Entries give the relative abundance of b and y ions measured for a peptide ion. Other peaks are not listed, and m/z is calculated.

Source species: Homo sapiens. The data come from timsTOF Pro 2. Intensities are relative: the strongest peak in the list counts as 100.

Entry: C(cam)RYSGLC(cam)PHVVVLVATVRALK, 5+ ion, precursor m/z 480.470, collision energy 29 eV
(1168.778,4.7) [y11]
(1069.709,45.7) [y10]
(970.641,29.1) [y9]
(897.371,34.2) [b7]
(857.557,26.5) [y8]
(758.488,70.5) [y7]
(751.482,41.5) [y14++]
(737.340,27.8) [b6]
(714.847,43.2) [b12++]
(687.451,71.4) [y6]
(665.313,43.2) [b11++]
(624.256,100.0) [b5]
(615.779,59.8) [b10++]
(586.404,30.8) [y5]
(567.234,38.5) [b4]
(566.245,36.7) [b9++]
(487.335,41.5) [y4]
(485.824,82.0) [y9++]
(480.202,23.5) [b3]
(449.189,68.8) [b7++]
(317.139,27.3) [b2]
(293.705,78.2) [y5++]

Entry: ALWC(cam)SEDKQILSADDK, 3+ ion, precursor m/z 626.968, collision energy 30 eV
(1348.659,4.0) [y12]
(1231.578,18.9) [b10]
(1132.584,19.9) [y10]
(1118.494,18.7) [b9]
(1017.557,16.5) [y9]
(990.435,20.3) [b8]
(904.430,47.9) [y15++]
(889.463,10.9) [y8]
(862.340,11.1) [b7]
(847.888,100.0) [y14++]
(761.404,23.7) [y7]
(754.849,47.7) [y13++]
(747.313,24.6) [b6]
(674.833,30.6) [y12++]
(672.834,14.9) [b11++]
(648.320,29.2) [y6]
(631.317,29.4) [y11++]
(618.270,15.7) [b5]
(616.292,14.3) [b10++]
(566.796,33.0) [y10++]
(559.750,17.5) [b9++]
(535.236,39.0) [y5]
(531.238,13.1) [b4]
(509.282,32.8) [y9++]
(495.721,22.3) [b8++]
(448.204,18.7) [y4]
(377.167,20.1) [y3]
(371.208,20.1) [b3]
(324.664,33.2) [y6++]
(262.140,26.6) [y2]

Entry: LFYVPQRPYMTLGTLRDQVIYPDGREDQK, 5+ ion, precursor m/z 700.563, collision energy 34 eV
(1220.591,12.0) [y10]
(1140.104,100.0) [b19++]
(1107.506,8.2) [y9]
(1026.540,35.9) [b17++]
(995.503,47.3) [y17++]
(966.992,58.7) [y16++]
(944.443,79.9) [y8]
(847.390,32.6) [y7]
(748.403,88.6) [b6]
(732.363,39.7) [y6]
(724.362,4.9) [y12++]
(675.342,10.9) [y5]
(554.257,65.8) [y9++]
(472.725,24.5) [y8++]
(424.223,51.6) [b3]
(424.199,56.0) [y7++]
(390.198,60.9) [y3]
(366.685,41.8) [y6++]
(261.160,54.9) [b2]

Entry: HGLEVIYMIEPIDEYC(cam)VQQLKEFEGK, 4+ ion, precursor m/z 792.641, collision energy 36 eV
(1528.746,13.1) [y12]
(1365.683,2.1) [y11]
(1260.095,16.8) [y20++]
(1205.652,17.4) [y10]
(1185.597,27.5) [b10]
(1178.564,22.8) [y19++]
(1113.043,22.4) [y18++]
(1106.584,16.8) [y9]
(1056.555,9.2) [b9]
(1056.501,47.3) [y17++]
(991.980,85.4) [y16++]
(978.525,15.9) [y8]
(943.471,60.4) [b8]
(943.454,20.4) [y15++]
(886.912,20.4) [y14++]
(850.467,29.0) [y7]
(829.398,13.5) [y13++]
(820.405,16.6) [b14++]
(812.430,100.0) [b7]
(764.877,21.5) [y12++]
(755.884,21.7) [b13++]
(737.383,11.8) [y6]
(683.345,19.4) [y11++]
(649.367,70.1) [b6]
(609.288,18.5) [y5]
(603.330,22.6) [y10++]
(553.796,25.4) [y9++]
(536.283,44.5) [b5]
(528.781,27.5) [b9++]
(480.245,29.7) [y4]
(472.239,18.9) [b8++]
(437.214,32.9) [b4]
(406.719,21.3) [b7++]
(333.177,22.8) [y3]
(325.187,32.0) [b6++]
(308.172,18.7) [b3]

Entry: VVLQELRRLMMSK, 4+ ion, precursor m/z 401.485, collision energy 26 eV
(1163.639,16.4) [y9]
(702.894,84.3) [y11++]
(685.394,51.6) [b11++]
(646.352,89.3) [y10++]
(582.323,96.9) [y9++]
(383.209,100.0) [y6++]

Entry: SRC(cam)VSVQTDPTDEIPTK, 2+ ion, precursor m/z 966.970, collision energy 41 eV
(1231.574,56.8) [b11]
(1033.473,43.9) [b9]
(900.467,100.0) [y8]
(587.340,84.2) [y5]
(345.213,83.4) [y3]

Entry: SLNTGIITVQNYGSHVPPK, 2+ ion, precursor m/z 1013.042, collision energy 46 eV
(1684.865,19.0) [b16]
(1585.797,34.1) [b15]
(1439.764,54.0) [y13]
(1326.680,71.4) [y12]
(1225.632,30.2) [y11]
(1126.564,8.7) [y10]
(998.505,19.0) [y9]
(884.462,59.5) [y8]
(721.399,47.6) [y7]
(699.404,46.0) [b7]
(664.378,100.0) [y6]
(586.320,77.0) [b6]
(416.214,81.7) [b4]

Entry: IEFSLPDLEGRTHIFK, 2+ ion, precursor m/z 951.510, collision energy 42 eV
(1512.817,42.0) [y13]
(1495.754,58.7) [b13]
(1425.785,56.5) [y12]
(1312.701,30.4) [y11]
(1215.648,18.1) [y10]
(1100.621,72.5) [y9]
(858.494,64.5) [y7]
(590.318,100.0) [b5]
(544.324,68.1) [y4]
(477.234,94.2) [b4]
(243.134,32.6) [b2]

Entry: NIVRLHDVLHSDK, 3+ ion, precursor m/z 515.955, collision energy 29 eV
(1060.626,20.5) [b9]
(848.474,16.7) [b7]
(813.410,55.5) [y7]
(733.447,25.3) [b6]
(716.407,17.9) [y12++]
(700.376,42.0) [b12++]
(698.383,20.2) [y6]
(659.865,100.0) [y11++]
(610.331,30.4) [y10++]
(599.315,31.4) [y5]
(596.388,34.9) [b5]
(486.231,21.8) [y4]
(483.304,23.7) [b4]
(475.738,26.0) [y8++]
(474.275,50.0) [b8++]
(424.741,48.4) [b7++]
(367.227,25.3) [b6++]
(349.172,53.5) [y3]
(262.140,40.7) [y2]
(242.156,36.5) [b4++]

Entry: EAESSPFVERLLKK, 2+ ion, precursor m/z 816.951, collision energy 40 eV
(1486.790,16.4) [b13]
(1432.816,15.1) [y12]
(1358.695,47.8) [b12]
(1245.611,32.1) [b11]
(1216.741,59.1) [y10]
(1132.527,50.3) [b10]
(1129.709,57.9) [y9]
(885.588,100.0) [y7]
(786.520,38.4) [y6]
(504.194,44.0) [b5]
(417.162,78.0) [b4]
(388.292,52.2) [y3]
(330.130,50.3) [b3]